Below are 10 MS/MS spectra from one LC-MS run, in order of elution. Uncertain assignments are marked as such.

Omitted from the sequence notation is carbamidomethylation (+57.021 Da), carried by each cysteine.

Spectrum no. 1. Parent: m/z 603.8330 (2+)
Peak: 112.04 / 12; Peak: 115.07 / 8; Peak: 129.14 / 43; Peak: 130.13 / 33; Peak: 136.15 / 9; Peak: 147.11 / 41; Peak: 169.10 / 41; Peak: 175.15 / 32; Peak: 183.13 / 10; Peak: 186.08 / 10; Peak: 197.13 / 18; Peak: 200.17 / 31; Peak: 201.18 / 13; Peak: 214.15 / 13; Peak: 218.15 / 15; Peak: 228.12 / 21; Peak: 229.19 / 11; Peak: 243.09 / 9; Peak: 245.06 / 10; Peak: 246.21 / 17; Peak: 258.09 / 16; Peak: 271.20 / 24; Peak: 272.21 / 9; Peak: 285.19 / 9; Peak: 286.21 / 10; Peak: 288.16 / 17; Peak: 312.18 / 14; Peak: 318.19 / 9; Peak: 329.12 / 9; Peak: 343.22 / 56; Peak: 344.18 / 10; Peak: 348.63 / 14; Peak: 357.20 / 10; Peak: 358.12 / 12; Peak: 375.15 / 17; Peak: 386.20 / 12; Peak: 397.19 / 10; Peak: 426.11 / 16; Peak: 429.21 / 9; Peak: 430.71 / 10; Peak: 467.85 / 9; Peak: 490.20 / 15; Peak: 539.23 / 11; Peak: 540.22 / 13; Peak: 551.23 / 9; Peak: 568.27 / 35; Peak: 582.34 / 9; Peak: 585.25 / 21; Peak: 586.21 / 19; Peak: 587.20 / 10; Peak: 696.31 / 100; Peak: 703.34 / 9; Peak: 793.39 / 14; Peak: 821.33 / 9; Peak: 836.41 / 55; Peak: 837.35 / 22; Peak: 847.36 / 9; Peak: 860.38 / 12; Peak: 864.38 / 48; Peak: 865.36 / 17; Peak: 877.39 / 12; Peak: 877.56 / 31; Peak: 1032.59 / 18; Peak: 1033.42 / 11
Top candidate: [Carbamyl]-ARPAEQPAPVK 70%; something else 30%
Peak assignments: {"147.11": "y1", "246.21": "y2", "343.22": "y3", "115.07": "b1", "271.20": "b2", "568.27": "b5", "696.31": "b6", "793.39": "b7", "864.38": "b8", "129.14": "y1-H2O", "228.12": "y2-H2O", "551.23": "b5-NH3", "847.36": "b8-NH3", "243.09": "a2", "1032.59": "a10", "397.19": "b7 2+ or y4-NH3", "865.36": "b8 isotope"}

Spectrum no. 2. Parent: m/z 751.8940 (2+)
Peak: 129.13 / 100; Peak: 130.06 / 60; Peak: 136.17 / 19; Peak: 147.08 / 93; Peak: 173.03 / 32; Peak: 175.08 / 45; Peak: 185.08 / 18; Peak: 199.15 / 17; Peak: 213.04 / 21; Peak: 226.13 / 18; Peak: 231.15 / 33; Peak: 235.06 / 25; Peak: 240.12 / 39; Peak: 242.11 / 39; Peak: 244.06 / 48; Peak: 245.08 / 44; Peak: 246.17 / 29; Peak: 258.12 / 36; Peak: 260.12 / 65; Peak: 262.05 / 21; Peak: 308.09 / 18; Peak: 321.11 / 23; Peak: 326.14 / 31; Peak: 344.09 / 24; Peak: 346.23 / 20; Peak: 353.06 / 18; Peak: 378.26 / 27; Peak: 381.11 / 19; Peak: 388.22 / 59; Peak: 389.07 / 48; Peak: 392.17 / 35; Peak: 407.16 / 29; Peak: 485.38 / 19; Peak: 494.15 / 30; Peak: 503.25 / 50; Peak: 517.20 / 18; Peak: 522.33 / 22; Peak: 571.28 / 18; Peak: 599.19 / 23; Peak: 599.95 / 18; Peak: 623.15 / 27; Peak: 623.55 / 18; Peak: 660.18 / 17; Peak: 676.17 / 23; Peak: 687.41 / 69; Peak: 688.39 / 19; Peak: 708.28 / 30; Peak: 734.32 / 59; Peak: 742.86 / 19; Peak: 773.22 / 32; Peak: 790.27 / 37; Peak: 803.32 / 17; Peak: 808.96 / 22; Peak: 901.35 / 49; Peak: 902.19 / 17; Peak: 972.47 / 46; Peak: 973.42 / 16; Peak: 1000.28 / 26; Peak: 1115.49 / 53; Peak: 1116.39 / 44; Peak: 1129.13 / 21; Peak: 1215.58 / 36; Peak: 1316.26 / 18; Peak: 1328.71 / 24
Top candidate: GSDELRDKVN[Deamidated]GALK 98%
Precursor mass error: -0.1 ppm
Bonds covered: 6 of 13
Peak assignments: {"147.08": "y1", "260.12": "y2", "388.22": "y4", "503.25": "y5", "773.22": "b7", "901.35": "b8", "1115.49": "b10", "129.13": "y1-H2O", "242.11": "y2-H2O or b3-H2O", "742.86": "parent-H2O 2+", "902.19": "b8 isotope", "1116.39": "b10 isotope"}

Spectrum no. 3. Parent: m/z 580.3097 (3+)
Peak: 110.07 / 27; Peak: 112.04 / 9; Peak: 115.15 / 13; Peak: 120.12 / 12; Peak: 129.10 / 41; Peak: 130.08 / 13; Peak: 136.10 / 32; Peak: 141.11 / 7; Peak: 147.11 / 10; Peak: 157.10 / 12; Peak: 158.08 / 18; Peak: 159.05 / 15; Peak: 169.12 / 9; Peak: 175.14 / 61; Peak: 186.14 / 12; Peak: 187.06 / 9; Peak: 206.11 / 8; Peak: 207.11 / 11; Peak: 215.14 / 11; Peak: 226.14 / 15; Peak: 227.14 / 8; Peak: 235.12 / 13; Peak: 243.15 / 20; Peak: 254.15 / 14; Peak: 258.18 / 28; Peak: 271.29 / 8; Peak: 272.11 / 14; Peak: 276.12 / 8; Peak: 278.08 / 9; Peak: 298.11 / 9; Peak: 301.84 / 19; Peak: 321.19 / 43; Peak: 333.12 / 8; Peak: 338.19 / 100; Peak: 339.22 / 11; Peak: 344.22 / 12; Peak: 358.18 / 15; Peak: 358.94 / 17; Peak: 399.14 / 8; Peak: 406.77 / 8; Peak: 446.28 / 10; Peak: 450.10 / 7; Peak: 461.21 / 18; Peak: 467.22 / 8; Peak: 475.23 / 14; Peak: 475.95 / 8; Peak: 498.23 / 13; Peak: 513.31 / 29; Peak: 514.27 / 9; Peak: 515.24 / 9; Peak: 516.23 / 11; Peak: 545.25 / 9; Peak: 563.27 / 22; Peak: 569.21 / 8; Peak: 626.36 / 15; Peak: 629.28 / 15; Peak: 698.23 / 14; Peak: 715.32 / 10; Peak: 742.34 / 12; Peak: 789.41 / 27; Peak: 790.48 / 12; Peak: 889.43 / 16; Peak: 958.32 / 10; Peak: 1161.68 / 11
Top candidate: RRSDAEPHYLPQLR selected as M+1 99%
Bonds covered: 7 of 13
Peak assignments: {"175.14": "y1", "513.31": "y4", "626.36": "y5", "789.41": "y6", "515.24": "b4", "258.18": "b4 2+", "715.32": "b6", "358.18": "b6 2+", "406.77": "b7 2+", "475.23": "b8 2+", "158.08": "y1-NH3", "271.29": "y2-NH3", "399.14": "y3-NH3", "498.23": "b4-NH3", "569.21": "b5-NH3", "698.23": "b6-NH3", "129.10": "a1", "157.10": "y1-H2O or b2 2+", "110.07": "imm H", "136.10": "imm Y", "514.27": "y4 isotope", "790.48": "y6 isotope"}

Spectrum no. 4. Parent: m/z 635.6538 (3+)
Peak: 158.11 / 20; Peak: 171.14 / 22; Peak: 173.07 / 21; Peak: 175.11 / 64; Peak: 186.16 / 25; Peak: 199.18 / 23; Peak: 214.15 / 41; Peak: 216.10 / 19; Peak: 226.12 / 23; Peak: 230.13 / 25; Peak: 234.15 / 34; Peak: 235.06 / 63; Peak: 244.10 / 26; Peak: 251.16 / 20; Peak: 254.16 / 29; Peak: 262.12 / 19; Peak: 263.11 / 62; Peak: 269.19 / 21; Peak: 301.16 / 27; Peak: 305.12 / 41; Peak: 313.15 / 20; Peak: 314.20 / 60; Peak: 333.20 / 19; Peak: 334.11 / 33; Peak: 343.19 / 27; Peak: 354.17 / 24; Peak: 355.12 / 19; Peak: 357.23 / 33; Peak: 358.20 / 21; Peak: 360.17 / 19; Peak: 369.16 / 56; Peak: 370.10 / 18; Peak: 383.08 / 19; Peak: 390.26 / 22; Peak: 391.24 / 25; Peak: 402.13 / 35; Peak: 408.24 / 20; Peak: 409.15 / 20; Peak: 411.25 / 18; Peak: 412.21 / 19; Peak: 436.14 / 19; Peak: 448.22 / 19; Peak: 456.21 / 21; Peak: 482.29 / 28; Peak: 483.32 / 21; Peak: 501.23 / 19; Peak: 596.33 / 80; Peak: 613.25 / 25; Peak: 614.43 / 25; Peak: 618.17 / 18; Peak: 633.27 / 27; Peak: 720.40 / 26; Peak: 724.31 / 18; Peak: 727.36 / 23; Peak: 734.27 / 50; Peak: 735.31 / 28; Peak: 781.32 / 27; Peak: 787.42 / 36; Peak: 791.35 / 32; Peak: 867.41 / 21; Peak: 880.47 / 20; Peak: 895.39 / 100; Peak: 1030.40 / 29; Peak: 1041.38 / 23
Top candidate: RPDINQGNYLTANDVSK 99%
Precursor mass error: +0.4 ppm
Bonds covered: 12 of 16
Peak assignments: {"234.15": "y2", "333.20": "y3", "448.22": "y4", "633.27": "y6", "734.27": "y7", "254.16": "b2", "369.16": "b3", "482.29": "b4", "596.33": "b5", "724.31": "b6", "781.32": "b7", "391.24": "b7 2+", "895.39": "b8", "216.10": "y2-H2O", "720.40": "b13-H2O 2+", "226.12": "a2", "370.10": "b3 isotope", "735.31": "y7 isotope"}

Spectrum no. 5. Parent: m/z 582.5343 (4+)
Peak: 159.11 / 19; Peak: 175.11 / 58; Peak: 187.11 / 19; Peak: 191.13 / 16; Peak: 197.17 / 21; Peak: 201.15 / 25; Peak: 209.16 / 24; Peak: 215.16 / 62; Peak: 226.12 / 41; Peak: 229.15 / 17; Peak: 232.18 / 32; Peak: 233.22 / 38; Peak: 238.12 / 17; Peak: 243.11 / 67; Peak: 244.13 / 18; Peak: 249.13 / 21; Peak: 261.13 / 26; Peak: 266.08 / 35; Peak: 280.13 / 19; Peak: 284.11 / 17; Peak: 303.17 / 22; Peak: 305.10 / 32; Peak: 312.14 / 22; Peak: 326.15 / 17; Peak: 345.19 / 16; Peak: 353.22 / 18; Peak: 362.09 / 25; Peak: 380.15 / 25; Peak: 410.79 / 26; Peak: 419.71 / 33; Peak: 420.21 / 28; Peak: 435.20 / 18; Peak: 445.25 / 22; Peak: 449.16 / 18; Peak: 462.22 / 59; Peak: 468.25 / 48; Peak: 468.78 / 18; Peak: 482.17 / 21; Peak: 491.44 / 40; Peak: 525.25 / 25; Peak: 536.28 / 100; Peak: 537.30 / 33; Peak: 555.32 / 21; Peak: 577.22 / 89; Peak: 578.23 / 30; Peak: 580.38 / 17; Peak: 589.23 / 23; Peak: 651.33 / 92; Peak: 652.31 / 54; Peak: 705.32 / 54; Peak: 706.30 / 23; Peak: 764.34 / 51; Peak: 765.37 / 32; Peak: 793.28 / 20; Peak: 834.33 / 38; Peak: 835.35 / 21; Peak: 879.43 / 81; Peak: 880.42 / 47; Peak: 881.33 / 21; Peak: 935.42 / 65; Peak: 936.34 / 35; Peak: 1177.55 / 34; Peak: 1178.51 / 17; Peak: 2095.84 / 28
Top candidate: NQAFKN[Deamidated]GEFIEITEKDTEGR 35%; something else 65%
Peak assignments: {"175.11": "y1", "232.18": "y2", "462.22": "y4", "577.22": "y5", "705.32": "y6", "834.33": "y7", "935.42": "y8", "468.25": "y8 2+", "525.25": "y9 2+", "1177.55": "y10", "243.11": "b2", "2095.84": "b18", "445.25": "y4-NH3", "215.16": "a2", "580.38": "y10-H2O 2+ or y15 3+", "589.23": "b5 or y10 2+", "578.23": "y5 isotope", "706.30": "y6 isotope", "835.35": "y7 isotope", "936.34": "y8 isotope", "1178.51": "y10 isotope"}

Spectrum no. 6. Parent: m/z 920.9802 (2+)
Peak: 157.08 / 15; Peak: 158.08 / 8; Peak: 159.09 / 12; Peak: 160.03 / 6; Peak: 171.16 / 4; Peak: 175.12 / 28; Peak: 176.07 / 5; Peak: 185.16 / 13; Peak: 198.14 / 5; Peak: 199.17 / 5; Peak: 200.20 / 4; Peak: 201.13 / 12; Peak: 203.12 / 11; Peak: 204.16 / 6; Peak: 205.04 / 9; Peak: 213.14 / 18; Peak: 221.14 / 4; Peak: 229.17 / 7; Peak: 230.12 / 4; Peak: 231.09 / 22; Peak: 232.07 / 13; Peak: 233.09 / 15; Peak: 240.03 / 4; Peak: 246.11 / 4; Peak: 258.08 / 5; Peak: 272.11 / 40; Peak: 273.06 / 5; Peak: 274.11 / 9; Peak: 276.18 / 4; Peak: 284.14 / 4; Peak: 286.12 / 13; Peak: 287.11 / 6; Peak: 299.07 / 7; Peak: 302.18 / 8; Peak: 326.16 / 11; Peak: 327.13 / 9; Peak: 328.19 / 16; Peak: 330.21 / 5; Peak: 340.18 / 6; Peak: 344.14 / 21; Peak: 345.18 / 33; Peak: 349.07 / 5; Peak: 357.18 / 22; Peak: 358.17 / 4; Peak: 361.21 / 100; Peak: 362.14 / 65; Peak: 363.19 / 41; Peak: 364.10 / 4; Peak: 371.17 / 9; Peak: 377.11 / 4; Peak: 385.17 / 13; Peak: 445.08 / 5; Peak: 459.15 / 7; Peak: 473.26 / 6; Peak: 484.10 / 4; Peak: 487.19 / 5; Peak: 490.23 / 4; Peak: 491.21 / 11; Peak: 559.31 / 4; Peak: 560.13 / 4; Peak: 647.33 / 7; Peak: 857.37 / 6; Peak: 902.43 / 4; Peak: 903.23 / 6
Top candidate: VGDIVIFNDGYGVKSEK selected as M+1 99%
Bonds covered: 7 of 16
Peak assignments: {"276.18": "y2", "363.19": "y3", "491.21": "y4", "647.33": "y6", "157.08": "b2", "272.11": "b3", "385.17": "b4", "258.08": "y2-H2O", "345.18": "y3-H2O", "473.26": "y4-H2O", "357.18": "a4", "364.10": "y3 isotope"}

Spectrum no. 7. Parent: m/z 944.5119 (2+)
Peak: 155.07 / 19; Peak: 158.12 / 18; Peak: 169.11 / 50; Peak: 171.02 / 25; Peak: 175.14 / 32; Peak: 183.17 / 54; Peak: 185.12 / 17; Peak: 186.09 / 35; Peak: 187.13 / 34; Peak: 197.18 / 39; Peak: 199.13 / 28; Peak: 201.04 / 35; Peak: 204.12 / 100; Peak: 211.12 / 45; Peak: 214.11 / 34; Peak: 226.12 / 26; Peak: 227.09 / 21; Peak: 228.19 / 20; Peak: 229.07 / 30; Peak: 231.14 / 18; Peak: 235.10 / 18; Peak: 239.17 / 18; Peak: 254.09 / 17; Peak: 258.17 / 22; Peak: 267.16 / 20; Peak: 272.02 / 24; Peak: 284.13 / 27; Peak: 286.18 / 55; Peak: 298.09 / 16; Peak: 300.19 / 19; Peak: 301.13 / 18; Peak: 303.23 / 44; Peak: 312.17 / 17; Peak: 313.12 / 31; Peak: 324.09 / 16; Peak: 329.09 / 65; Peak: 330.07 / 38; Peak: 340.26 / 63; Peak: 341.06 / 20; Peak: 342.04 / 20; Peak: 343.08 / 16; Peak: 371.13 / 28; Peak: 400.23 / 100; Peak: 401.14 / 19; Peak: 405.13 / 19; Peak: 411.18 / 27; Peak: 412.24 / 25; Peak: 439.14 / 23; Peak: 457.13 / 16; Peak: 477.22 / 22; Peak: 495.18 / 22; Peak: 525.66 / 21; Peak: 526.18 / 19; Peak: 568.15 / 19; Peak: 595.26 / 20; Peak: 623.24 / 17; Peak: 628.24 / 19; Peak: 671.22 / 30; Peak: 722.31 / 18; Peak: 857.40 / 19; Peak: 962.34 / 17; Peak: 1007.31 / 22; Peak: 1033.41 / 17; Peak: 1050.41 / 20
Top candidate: [Carbamyl]-GLDVKDLEHPIEVPVGK 75%; something else 25%
Peak assignments: {"204.12": "y2", "303.23": "y3", "400.23": "y4", "628.24": "y6", "214.11": "b2", "329.09": "b3", "671.22": "b6", "1050.41": "b9", "286.18": "y3-NH3", "1033.41": "b9-NH3", "186.09": "a2", "401.14": "y4 isotope"}

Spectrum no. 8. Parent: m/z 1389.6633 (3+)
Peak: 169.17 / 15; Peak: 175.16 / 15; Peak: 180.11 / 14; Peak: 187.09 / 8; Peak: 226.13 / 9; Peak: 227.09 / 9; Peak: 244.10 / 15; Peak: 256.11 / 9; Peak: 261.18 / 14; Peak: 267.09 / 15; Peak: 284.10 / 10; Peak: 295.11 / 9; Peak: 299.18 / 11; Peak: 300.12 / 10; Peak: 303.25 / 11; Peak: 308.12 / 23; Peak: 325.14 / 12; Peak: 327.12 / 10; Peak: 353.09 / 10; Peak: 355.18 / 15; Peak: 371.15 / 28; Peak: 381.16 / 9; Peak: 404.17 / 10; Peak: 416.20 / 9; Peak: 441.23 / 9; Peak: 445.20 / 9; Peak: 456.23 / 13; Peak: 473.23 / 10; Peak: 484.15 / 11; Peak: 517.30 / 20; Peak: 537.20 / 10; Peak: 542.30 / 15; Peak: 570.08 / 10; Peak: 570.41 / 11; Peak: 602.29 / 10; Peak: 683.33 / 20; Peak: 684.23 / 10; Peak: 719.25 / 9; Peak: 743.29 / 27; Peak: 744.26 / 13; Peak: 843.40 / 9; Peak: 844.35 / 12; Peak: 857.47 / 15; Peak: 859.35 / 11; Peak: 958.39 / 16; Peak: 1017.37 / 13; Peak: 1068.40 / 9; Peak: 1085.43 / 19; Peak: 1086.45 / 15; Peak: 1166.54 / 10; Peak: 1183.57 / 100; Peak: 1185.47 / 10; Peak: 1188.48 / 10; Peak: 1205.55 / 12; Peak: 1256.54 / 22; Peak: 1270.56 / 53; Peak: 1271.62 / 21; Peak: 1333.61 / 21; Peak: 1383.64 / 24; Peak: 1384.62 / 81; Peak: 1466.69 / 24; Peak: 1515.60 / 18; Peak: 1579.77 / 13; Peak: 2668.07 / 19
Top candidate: YVIGHLCSSSTQPASDIYEDEGILM[Oxidation]ISPGATNPELTQR selected as M+1 90%
Bonds covered: 15 of 37
Peak assignments: {"175.16": "y1", "303.25": "y2", "404.17": "y3", "517.30": "y4", "743.29": "y6", "857.47": "y7", "958.39": "y8", "1183.57": "y11", "1270.56": "y12", "1383.64": "y13", "683.33": "b6", "843.40": "b7", "1017.37": "b9", "1205.55": "b11", "1333.61": "b12", "1068.40": "y10-H2O", "416.20": "b4-NH3", "1188.48": "b11-NH3", "542.30": "a5", "1085.43": "y20-NH3 2+ or y20-H2O 2+", "1166.54": "y11-NH3 or y21-H2O 2+", "684.23": "b6 isotope", "744.26": "y6 isotope", "1271.62": "y12 isotope"}

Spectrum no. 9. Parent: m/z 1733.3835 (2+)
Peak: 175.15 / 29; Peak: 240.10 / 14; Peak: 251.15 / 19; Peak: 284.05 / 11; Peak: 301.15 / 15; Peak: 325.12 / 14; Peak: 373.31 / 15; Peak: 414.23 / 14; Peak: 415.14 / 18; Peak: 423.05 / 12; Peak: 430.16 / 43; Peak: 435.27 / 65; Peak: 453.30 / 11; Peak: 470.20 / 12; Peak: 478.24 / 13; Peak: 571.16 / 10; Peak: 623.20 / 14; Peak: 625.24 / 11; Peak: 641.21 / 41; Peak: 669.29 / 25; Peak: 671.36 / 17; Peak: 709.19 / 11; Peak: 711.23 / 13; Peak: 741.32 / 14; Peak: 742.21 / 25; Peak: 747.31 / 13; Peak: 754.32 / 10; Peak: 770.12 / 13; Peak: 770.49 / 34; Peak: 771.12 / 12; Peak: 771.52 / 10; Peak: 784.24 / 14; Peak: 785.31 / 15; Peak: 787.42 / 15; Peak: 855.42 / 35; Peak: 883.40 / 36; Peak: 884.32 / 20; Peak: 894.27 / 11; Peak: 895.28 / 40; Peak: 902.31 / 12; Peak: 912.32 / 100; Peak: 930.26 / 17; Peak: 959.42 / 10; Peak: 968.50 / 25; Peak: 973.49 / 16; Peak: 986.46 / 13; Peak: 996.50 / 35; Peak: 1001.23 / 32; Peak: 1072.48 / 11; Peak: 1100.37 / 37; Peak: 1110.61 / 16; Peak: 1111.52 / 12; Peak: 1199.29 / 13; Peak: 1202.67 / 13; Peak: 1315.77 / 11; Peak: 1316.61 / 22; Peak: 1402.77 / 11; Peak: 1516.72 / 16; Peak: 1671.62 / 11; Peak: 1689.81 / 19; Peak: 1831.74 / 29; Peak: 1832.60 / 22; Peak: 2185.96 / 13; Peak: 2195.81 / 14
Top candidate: LVKEYHLLNPVIVDCTSSQAVADQYADFLR selected as M+1 90%
Bonds covered: 11 of 29
Peak assignments: {"175.15": "y1", "435.27": "y3", "784.24": "y6", "912.32": "y7", "1671.62": "y15", "1831.74": "y16", "470.20": "b4", "770.49": "b6", "883.40": "b7", "996.50": "b8", "1110.61": "b9", "894.27": "y7-H2O", "895.28": "y7-NH3", "453.30": "b4-NH3", "1402.77": "b12-NH3", "742.21": "a6", "855.42": "a7", "968.50": "a8", "884.32": "b7 isotope", "1111.52": "b9 isotope", "1832.60": "y16 isotope"}

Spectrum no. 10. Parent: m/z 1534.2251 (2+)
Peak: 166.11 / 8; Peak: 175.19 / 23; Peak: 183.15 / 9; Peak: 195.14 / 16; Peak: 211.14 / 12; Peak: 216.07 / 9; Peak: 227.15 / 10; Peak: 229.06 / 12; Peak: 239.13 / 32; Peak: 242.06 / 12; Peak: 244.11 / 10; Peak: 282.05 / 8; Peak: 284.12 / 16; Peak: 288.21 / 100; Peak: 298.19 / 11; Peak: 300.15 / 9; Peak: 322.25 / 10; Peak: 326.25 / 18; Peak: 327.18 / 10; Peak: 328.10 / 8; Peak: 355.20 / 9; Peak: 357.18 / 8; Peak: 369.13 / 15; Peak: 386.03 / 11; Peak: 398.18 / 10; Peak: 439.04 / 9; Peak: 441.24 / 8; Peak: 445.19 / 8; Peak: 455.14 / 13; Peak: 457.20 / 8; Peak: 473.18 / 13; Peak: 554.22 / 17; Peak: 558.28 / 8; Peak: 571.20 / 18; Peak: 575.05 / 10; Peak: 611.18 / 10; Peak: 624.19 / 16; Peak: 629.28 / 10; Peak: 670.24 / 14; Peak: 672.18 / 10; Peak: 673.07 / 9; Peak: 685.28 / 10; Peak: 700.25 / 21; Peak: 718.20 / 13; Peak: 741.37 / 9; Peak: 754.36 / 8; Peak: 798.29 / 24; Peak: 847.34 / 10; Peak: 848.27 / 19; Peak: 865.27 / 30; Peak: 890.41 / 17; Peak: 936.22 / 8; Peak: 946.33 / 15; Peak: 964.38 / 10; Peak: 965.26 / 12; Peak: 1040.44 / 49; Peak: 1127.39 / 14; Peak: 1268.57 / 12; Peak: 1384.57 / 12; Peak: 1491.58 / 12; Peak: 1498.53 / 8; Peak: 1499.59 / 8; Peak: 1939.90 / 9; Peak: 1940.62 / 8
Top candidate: HTSFSSAFVYPEVDDDIDIEINPADLR selected as M+2 99%
Bonds covered: 13 of 26
Peak assignments: {"288.21": "y2", "571.20": "y5", "685.28": "y6", "798.29": "y7", "1040.44": "y9", "1268.57": "y11", "1498.53": "y13", "239.13": "b2", "473.18": "b4", "718.20": "b7", "865.27": "b8", "964.38": "b9", "1127.39": "b10", "386.03": "y3-NH3", "457.20": "y4-NH3", "554.22": "y5-NH3", "455.14": "b4-H2O", "629.28": "b6-H2O", "700.25": "b7-H2O", "847.34": "b8-H2O", "946.33": "b9-H2O", "211.14": "a2", "298.19": "a3", "445.19": "a4", "1499.59": "y13 isotope"}

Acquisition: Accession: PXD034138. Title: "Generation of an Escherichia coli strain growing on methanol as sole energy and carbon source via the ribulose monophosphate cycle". Sampled organism(s): Escherichia coli. Conditions of this sample: material: cells. The protein sample was treated with trypsin for digestion. Instrument used: Orbitrap Fusion Lumos. Fragment tolerance: 0.5 m/z.